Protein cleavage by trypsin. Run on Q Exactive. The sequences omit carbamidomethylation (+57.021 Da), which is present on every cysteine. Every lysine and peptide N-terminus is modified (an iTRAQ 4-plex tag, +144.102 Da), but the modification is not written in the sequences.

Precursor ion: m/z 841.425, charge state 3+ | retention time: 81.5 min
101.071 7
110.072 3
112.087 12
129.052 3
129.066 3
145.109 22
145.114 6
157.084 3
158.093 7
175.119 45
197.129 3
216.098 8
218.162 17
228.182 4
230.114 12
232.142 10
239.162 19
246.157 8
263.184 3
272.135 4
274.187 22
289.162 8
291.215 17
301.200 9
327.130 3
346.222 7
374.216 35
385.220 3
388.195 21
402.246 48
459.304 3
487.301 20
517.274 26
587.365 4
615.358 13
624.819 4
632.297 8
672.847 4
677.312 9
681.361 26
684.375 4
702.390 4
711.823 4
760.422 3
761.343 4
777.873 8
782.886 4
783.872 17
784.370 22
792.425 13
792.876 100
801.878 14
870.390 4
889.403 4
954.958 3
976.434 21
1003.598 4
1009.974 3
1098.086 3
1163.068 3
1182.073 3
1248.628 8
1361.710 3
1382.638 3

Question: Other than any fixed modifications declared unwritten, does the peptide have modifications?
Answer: None.

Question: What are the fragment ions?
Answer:
imm(Q): 101.071
imm(R-17): 112.087
intact tag: 145.109
y1-17: 158.093
y1: 175.119
QS internal: 216.098
a1: 218.162
b1: 246.157
y2-17: 272.135
y2: 289.162
a2: 346.222
b2: 374.216
y3-17: 385.220
y3: 402.246
a3: 459.304
b3: 487.301
y4: 517.274
a4: 587.365
b4: 615.358
y9^2+: 624.819
y5: 632.297
y10-17^2+: 672.847
y10^2+: 681.361
b5-18: 684.375
b5: 702.390
y6: 761.343
y7: 889.403
y8: 976.434
y16-17^2+: 1009.974
y9: 1248.628
y10: 1361.710

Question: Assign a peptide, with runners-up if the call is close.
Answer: TQIQSQESDLKSQEDDLNR [very high, 99%]

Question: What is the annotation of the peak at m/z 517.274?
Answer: m/z 517.274 is identified as y4, representing the last 4 residues (DLNR), charge 1+.

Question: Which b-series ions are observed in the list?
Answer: b1, b2, b3, b4 and b5.

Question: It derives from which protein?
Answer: Epidermal growth factor receptor substrate 15-like 1 (Eps15l1, Q60902), residues 480 to 498.

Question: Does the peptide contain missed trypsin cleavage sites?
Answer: Yes, 1: after K11.